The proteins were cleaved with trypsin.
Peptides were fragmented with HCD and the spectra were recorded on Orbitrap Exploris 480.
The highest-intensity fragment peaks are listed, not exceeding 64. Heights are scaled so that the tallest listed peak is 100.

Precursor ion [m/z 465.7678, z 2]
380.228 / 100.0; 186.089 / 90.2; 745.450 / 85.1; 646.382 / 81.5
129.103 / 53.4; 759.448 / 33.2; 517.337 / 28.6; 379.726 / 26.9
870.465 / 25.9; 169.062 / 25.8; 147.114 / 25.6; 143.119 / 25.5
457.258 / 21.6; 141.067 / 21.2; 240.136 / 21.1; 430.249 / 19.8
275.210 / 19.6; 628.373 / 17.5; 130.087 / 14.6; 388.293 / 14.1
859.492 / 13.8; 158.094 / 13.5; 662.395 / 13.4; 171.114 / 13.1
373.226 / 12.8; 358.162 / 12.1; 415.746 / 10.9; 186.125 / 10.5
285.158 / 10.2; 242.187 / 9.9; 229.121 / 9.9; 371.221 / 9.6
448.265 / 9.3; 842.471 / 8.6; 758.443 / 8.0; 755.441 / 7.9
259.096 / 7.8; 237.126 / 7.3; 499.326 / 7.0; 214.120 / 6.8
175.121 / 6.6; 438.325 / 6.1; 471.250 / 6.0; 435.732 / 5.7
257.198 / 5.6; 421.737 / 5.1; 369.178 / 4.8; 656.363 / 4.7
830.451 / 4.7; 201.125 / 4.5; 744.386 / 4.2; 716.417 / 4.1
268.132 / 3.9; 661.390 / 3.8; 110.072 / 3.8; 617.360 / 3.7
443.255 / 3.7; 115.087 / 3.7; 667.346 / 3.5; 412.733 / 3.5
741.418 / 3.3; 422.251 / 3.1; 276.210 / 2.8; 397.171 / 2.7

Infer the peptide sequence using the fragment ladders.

The neutral mass calculated from the precursor m/z 465.7678 and charge 2+ is 929.521 Da.

For the y series, read from the C-terminus and start from water plus a proton (19.018):
y1 147.114: +128.096 = K
y2 275.210: +128.096 = K
y3 388.293: +113.083 = L/I
y4 517.337: +129.044 = E
y5 646.382: +129.045 = E
y6 745.450: +99.068 = V
y7 859.492: +114.042 = N
From the last y ion up to MH+: 71.04 = A

b series | from N-terminus | start H+ (1.007):
b2 186.089: +185.082 = a gap consistent with A + N, or G + Q
b3 285.158: +99.069 = V

Peptide match ANVEEIKK; calc. mass 929.518 Da. Note that the steps do not separate L from I.

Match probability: 99%
Assignments:
129.103 y1-H2O
130.087 y1-NH3
147.114 y1
158.094 a2
169.062 b2-NH3
186.089 b2
186.125 int. NV-CO
201.125 int. VE-CO
214.120 int. NV
229.121 int. VE
242.187 int. IK
257.198 y2-H2O
259.096 int. EE
268.132 b3-NH3
275.210 y2
285.158 b3
358.162 int. VEE
373.226 y6^2
388.293 y3
397.171 b4-NH3
421.737 y7-NH3^2
430.249 y7^2
457.258 prec-NH3^2
471.250 int. VEEI
499.326 y4-H2O
517.337 y4
628.373 y5-H2O
646.382 y5
745.450 y6
842.471 y7-NH3
859.492 y7